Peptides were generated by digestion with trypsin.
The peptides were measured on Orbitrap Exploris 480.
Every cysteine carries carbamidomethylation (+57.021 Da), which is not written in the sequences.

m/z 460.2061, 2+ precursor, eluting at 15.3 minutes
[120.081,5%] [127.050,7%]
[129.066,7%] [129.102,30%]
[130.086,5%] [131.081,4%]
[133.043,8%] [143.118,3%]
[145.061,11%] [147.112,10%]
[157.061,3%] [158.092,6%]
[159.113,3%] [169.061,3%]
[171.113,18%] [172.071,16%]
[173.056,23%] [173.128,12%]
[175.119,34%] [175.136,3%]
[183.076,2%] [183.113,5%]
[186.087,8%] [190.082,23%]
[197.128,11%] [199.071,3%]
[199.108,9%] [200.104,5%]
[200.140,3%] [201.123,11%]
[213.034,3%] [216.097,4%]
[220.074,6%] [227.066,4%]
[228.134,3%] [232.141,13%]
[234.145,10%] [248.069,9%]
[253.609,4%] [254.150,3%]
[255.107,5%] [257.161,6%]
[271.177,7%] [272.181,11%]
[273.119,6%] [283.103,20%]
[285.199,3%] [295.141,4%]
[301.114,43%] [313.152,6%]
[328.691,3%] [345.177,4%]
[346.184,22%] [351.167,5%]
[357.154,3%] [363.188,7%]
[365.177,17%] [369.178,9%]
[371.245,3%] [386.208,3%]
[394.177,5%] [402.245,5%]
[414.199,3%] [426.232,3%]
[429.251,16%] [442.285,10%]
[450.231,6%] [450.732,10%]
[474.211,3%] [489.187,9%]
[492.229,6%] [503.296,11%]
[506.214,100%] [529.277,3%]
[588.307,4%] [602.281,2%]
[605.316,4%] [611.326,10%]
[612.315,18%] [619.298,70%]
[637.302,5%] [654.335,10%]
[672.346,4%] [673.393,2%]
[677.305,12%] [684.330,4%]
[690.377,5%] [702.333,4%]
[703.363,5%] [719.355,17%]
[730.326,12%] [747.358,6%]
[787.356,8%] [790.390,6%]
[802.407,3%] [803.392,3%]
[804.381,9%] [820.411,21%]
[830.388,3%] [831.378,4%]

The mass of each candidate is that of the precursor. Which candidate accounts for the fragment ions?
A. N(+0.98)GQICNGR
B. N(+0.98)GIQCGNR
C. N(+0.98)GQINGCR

Option: A; peptide: N(+0.98)GQICNGR. Ion types: b and y; matched: 11 for A, 8 for B and 9 for C.

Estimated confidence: 0.99
Labelled peaks: imm(C(cam)) 133.043, a2 145.061, y1-NH3 158.092, internal NG 172.071, b2 173.056, y1 175.119, internal GQ 186.087, y2 232.141, y4++ 253.609, a3 273.119, b3-H2O 283.103, b3 301.114, y3 346.184, y7-NH3++ 394.177, b4 414.199, y4-NH3 489.187, y4 506.214, y5 619.298, y6-NH3 730.326, y6 747.358, y7-NH3 787.356, y7 804.381